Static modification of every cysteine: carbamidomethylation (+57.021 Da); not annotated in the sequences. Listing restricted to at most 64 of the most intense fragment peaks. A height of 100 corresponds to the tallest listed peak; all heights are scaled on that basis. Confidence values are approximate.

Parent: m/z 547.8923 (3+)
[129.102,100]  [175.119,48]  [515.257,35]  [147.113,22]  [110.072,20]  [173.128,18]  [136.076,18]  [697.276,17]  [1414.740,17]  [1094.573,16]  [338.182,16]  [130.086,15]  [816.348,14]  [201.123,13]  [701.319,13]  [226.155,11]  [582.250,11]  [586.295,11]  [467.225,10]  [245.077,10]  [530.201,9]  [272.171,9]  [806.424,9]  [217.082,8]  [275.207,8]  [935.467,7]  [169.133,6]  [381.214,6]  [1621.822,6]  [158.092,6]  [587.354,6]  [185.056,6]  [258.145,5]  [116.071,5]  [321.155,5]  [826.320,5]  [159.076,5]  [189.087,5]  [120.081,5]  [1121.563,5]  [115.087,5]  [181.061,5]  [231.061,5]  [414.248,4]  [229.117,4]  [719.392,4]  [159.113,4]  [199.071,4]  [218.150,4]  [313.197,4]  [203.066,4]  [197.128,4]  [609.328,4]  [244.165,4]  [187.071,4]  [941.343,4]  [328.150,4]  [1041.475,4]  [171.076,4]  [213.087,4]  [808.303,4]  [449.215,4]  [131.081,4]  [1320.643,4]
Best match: RGVSDADDEDDEYR - 0.99
Modified residues: none; Precursor error: +0.0 ppm; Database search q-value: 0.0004; Precursor neutral mass: 1640.655 Da
Fragment ions: 136.076 = imm(Y), 158.092 = y1-NH3, 175.119 = y1, 313.197 = b3, 321.155 = y2-NH3, 338.182 = y2, 449.215 = y3-H2O, 467.225 = y3, 515.257 = b5, 582.250 = y4, 586.295 = b6, 697.276 = y5, 701.319 = b7, 808.303 = y6-H2O, 816.348 = b8, 826.320 = y6, 941.343 = y7

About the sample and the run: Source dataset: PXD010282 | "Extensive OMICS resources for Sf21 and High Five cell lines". Organisms in this study: Spodoptera frugiperda and Trichoplusia ni. Recorded for this sample: strain: Sf21; material: cells; extract: tryptic peptides, high pH reversed-phase prefractionated; method: MaxQuant Andromeda peak list, HCD FTMS. Proteolysis: trypsin. The peak lists were processed by MaxQuant, which moves fragments of known charge to their 1+ m/z.